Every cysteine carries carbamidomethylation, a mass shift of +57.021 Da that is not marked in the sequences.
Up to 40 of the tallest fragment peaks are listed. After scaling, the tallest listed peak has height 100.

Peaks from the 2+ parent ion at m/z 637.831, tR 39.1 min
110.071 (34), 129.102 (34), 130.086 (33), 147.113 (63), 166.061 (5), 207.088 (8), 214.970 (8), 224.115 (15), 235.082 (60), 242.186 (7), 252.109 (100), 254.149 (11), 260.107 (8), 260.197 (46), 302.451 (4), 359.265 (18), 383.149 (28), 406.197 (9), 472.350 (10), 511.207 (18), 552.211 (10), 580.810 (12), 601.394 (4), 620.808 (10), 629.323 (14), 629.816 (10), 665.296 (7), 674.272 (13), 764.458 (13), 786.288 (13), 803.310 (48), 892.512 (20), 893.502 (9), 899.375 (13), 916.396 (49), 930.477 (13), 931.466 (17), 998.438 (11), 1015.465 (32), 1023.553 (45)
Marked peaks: y1 +K at 147.113 | y2 +I at 260.197 | y3 +V at 359.265 | y4 +I at 472.350 | y5 +E at 601.394 | y6 +Y at 764.458 | y7 +Q at 892.512 | y8 +M at 1023.553 | y9^2 +H at 580.810 | b2 +NH at 252.109 | b3 +M at 383.149 | b4 +Q at 511.207 | b5 +Y at 674.272 | b6 +E at 803.310 | b7 +I at 916.396 | b8 +V at 1015.465 | y1-H2O at 129.102 | y1-NH3 at 130.086 | y2-H2O at 242.186 | b2-NH3 at 235.082 | b6-NH3 at 786.288 | b7-NH3 at 899.375 | b8-NH3 at 998.438 | a2 at 224.115 | precursor-NH3^2 at 629.323 | internal MQ at 260.107 | internal YEI at 406.197 | internal MQYE at 552.211 | imm H at 110.071
Ranking:
* NHMQYEIVIK: very high, 99%
Elemental formula: C57H91N15O16S; Monoisotopic mass: 1273.6489 Da; Cleavages seen: 9 of 9; Protein's organism: Homo sapiens; Measured neutral mass: 1273.647 Da; Residues the ladder does not order: none

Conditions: The sample was obtained from Homo sapiens. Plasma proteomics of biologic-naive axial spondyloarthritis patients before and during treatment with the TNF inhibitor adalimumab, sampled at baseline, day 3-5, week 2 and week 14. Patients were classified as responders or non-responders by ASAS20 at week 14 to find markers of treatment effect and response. Experimental condition: material: depleted plasma; time: baseline; treatment: none (pre-treatment); clinical group: axial spondyloarthritis, responder. The protease used was trypsin. MS used: Q Exactive HF.